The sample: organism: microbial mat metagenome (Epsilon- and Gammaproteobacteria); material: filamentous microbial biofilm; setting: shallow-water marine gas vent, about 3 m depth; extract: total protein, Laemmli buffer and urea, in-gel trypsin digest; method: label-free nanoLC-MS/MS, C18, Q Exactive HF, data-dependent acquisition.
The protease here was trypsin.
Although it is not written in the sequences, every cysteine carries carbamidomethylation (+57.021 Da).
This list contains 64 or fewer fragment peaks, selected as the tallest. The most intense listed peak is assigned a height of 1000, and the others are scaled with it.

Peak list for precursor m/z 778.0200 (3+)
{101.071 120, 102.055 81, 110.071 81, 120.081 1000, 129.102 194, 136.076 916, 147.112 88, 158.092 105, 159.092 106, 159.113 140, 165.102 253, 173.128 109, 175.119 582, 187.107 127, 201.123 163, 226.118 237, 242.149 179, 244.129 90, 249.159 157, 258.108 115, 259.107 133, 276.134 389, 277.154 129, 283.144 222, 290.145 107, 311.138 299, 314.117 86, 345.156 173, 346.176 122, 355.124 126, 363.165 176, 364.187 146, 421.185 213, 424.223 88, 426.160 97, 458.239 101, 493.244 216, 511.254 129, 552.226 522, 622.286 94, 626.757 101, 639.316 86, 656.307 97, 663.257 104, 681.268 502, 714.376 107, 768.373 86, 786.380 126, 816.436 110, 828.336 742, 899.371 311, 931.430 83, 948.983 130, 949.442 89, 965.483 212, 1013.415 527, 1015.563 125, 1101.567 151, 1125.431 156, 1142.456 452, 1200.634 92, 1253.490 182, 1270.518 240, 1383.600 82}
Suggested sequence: FQSLYFYLQENAFEMMDR - 0.99
PTMs: none
Formula: C107H150N24O31S2
Precursor mass error: +1.8 ppm
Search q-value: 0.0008
Fragment assignments: {"immonium Q": 101.071, "immonium E": 102.055, "immonium F": 120.081, "immonium Y": 136.076, "y1-NH3": 158.092, "SL-CO internal": 173.128, "y1": 175.119, "SL internal": 201.123, "LQ internal": 242.149, "LY-CO internal": 249.159, "QE internal": 258.108, "b2-NH3": 259.107, "b2": 276.134, "LY internal": 277.154, "YF-CO internal": 283.144, "y2": 290.145, "YF internal": 311.138, "b3-H2O": 345.156, "SLY-H2O internal": 346.176, "b3": 363.165, "SLY internal": 364.187, "y3": 421.185, "LYF internal": 424.223, "b4-H2O": 458.239, "SLYF internal": 511.254, "y4": 552.226, "b5-NH3": 622.286, "y10-H2O++": 626.757, "b5": 639.316, "y5-H2O": 663.257, "y5": 681.268, "b6-H2O": 768.373, "b6": 786.380, "y6": 828.336, "y7": 899.371, "b7-H2O": 931.430, "b7": 949.442, "y8": 1013.415, "y9-NH3": 1125.431, "y9": 1142.456, "y10-NH3": 1253.490, "y10": 1270.518, "y11": 1383.600}